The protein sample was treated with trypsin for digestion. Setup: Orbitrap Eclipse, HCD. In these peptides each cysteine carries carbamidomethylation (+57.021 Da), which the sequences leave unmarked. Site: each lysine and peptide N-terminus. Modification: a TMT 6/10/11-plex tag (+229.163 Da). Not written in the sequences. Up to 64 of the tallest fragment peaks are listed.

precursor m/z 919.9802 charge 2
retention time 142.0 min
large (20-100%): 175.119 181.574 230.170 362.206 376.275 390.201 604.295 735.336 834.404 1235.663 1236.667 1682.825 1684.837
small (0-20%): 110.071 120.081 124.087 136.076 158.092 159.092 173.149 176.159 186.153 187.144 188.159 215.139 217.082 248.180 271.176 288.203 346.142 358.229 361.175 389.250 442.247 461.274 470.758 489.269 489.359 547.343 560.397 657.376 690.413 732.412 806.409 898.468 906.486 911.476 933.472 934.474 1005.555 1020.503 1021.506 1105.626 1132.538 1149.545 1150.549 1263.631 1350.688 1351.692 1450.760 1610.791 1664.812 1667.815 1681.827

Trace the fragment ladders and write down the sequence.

Taking the precursor at m/z 919.9802 with its charge of 2+, we get a neutral mass of 1837.946 Da.

The y ions, taken from the C-terminus, build up from water plus a proton (19.018):
y1 175.119: +156.101 = R
y2 288.203: +113.084 = L/I
y3 389.250: +101.047 = T
y? 690.413: +301.163 = a stretch that the mass alone does not identify
y? 906.486: +216.073 = a mass that would fit D + T, or E + S
y? 1005.555: +99.069 = V
y? 1235.663: +230.108 = a mass that would fit E + T, or M + V
y? 1350.688: +115.025 = D
From the end of the y ladder to the whole peptide (MH+): 488.27 = a mass that would fit C(+57.02) + V, or M + Q, after taking off the terminal +229.16

b series, N-terminal residue first, counted from a proton (1.007):
b1 390.201: +389.194 = C(+57.02) with the terminal +229.16
b2 489.269: +99.068 = V
b3 604.295: +115.026 = D
b4 735.336: +131.041 = M
b5 834.404: +99.068 = V
b6 933.472: +99.068 = V
b7 1020.503: +87.031 = S
b8 1149.545: +129.042 = E

These steps get as far as CVDMVVSE<301.163>TLR, leaving the gaps open. Read L as L or I.

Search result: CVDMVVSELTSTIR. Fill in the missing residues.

Gap 301.163 -> LTS (301.164)
Calculated mass 1837.948 Da; observed 1837.946 Da.

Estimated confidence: 0.99
Peaks accounted for: 158.092 y1-NH3; 175.119 y1; 187.144 internal-LT-CO; 215.139 internal-LT; 217.082 internal-SE; 230.170 cleaved tag; 271.176 y2-NH3; 288.203 y2; 346.142 internal-VDM; 362.206 a1; 389.250 y3; 390.201 b1; 461.274 a2; 489.269 b2; 604.295 b3; 690.413 y6; 735.336 b4; 806.409 a5; 834.404 b5; 906.486 y8; 933.472 b6; 934.474 b6 iso1; 1005.555 y9; 1020.503 b7; 1021.506 b7 iso1; 1149.545 b8; 1235.663 y11; 1350.688 y12